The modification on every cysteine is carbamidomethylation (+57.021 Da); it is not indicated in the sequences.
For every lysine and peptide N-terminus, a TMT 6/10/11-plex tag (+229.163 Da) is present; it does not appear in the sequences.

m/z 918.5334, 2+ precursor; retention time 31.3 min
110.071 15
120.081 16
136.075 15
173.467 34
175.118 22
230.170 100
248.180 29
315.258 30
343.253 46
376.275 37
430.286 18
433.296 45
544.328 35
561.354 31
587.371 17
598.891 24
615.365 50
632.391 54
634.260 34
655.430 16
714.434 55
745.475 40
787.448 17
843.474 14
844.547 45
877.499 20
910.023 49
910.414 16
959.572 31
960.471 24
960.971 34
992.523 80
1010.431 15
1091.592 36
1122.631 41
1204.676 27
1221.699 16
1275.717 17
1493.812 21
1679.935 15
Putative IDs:
1. ISNAVYDVIAQGK	high
Monoisotopic mass: 1835.0558 Da; Backbone bonds with an ion: 12 of 12; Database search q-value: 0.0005; From protein: Isocitrate dehydrogenase [NAD] subunit 1, mitochondrial (CTHT_0055800, G0SC38); Taxon: Chaetomium thermophilum; Order taken from the database: none
Peak labels: 136.075 is immonium Y | 230.170 is intact tag | 315.258 is a1 | 343.253 is b1 | 376.275 is y1 | 430.286 is b2 | 433.296 is y2 | 544.328 is b3 | 561.354 is y3 | 587.371 is a4 | 615.365 is b4 | 632.391 is y4 | 714.434 is b5 | 745.475 is y5 | 844.547 is y6 | 877.499 is b6 | 910.023 is precursor-17(2+) | 959.572 is y7 | 992.523 is b7 | 1091.592 is b8 | 1122.631 is y8 | 1204.676 is b9 | 1221.699 is y9 | 1275.717 is b10 | 1493.812 is y12

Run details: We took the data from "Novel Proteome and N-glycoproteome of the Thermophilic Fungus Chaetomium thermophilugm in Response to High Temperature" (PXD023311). Species of origin: Thermochaetoides thermophila. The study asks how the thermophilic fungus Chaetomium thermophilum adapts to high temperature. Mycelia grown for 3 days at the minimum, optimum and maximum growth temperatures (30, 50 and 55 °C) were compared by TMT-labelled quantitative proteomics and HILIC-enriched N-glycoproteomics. Recorded for this sample: strain: CGMCC 3.17990; material: mycelium; medium: CCM medium; time: 3 days growth; temperature: 30, 50 and 55 °C mixed in one TMT set; fraction: 16. Cleaved with trypsin. Run on Q Exactive Plus, fragmented with HCD.